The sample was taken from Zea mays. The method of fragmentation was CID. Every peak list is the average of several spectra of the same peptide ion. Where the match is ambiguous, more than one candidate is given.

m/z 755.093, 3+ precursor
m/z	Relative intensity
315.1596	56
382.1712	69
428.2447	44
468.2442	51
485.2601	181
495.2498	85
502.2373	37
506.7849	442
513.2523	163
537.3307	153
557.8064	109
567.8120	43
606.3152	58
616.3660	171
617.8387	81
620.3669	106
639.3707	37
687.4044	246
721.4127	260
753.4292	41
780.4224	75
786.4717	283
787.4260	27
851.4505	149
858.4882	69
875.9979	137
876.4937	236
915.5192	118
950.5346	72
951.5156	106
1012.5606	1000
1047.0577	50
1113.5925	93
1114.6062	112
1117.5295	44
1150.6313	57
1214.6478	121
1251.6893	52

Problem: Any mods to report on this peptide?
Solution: Yes. The peptide carries the following: deamidation on N4.

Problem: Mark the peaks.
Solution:
* 616.3660 = y5+
* 687.4044 = y6+ +A
* 786.4717 = y7+ +V
* 915.5192 = y8+ +E
* 1012.5606 = y9+ +P
* 506.7849 = y9++
* 1113.5925 = y10+ +T
* 1214.6478 = y11+ +T
* 875.9979 = y17++
* 1047.0577 = y21++
* 513.2523 = b6+
* 780.4224 = b9+ +PLG
* 851.4505 = b10+ +A
* 950.5346 = b11+ +V
* 1150.6313 = b13+ +VT
* 1251.6893 = b14+ +T
* 382.1712 = b5-H2O+
* 495.2498 = b6-H2O+
* 485.2601 = a6+
* 537.3307 = int. PLGAVV
* 876.4937 = y17++ isotope
* 1114.6062 = y10+ isotope

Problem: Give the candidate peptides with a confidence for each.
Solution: GIGN[+0.9840]GIPLGAVVTTPEVAQVLTR
Probability: 0.99

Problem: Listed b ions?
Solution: b6, b9, b10, b11, b13 and b14.

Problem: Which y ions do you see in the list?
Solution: y5, y6, y7, y8, y9, y10, y11, y17 and y21.

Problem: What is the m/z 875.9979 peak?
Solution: At m/z 875.9979: y17++, corresponding to the last 17 residues (PLGAVVTTPEVAQVLTR), charge 2+.